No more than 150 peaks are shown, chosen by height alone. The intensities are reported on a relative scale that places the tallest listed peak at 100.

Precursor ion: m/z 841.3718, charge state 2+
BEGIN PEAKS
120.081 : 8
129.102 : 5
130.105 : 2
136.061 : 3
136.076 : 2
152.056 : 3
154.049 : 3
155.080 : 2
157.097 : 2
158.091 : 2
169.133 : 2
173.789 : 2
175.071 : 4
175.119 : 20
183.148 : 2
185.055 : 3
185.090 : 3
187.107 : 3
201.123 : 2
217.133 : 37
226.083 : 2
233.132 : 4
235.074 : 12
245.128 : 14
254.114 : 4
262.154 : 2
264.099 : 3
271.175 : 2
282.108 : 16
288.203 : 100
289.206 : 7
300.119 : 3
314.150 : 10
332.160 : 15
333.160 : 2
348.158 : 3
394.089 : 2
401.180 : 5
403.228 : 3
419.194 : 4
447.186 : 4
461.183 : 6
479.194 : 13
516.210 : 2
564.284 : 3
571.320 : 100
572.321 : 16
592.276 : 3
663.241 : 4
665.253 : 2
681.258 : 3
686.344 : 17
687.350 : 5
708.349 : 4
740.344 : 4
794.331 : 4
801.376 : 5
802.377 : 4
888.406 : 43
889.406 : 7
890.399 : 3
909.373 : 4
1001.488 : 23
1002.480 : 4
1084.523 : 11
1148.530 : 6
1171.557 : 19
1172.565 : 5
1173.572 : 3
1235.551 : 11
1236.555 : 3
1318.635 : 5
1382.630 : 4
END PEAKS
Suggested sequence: DSPFSM[Oxidation]ISDDPADIR
Match probability: 99%
Mods: oxidation on M6
Formula: C70H108N18O28S
Precursor error: -0.6 ppm
Protein: Laccase abr2 (abr2, E9RBR0)
Residues: 143-157
Measured neutral mass: 1680.729 Da
Order not shown by the fragments: D1-S2, P11-A12
Fragment assignments:
imm F: 120.081
SP-CO internal: 157.097
y1-NH3: 158.091
a2: 175.071
y1: 175.119
b2-H2O: 185.055
SP internal: 185.090
IS internal: 201.123
PF-CO internal: 217.133
SM[Oxidation] internal: 235.074
PF internal: 245.128
y2-NH3: 271.175
b3-H2O: 282.108
y2: 288.203
y2 iso1: 289.206
b3: 300.119
SPF-H2O internal: 314.150
SPF internal: 332.160
SPF internal iso1: 333.160
SM[Oxidation]I internal: 348.158
y3: 403.228
a4: 419.194
b4: 447.186
PFSM[Oxidation] internal: 479.194
b5-H2O: 516.210
y5: 571.320
y5 iso1: 572.321
PFSM[Oxidation]I internal: 592.276
b6-H2O: 663.241
b6: 681.258
y6: 686.344
y6 iso1: 687.350
y13++: 740.344
b7: 794.331
y7: 801.376
y7 iso1: 802.377
y8: 888.406
y8 iso1: 889.406
y9: 1001.488
y10-CH4SO: 1084.523
y10: 1148.530
y11-CH4SO: 1171.557
y11-CH4SO iso1: 1172.565
y11-CH4SO iso2: 1173.572
y11: 1235.551
y11 iso1: 1236.555
y12-CH4SO: 1318.635
y12: 1382.630

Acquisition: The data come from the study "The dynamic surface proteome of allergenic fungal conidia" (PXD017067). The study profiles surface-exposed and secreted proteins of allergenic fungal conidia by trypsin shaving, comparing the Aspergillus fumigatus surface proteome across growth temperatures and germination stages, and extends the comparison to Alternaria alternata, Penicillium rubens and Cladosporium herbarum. Recorded for this sample: strain: CEA10; material: resting conidia. Proteins were subjected to digestion with trypsin. Acquisition was done on Q Exactive.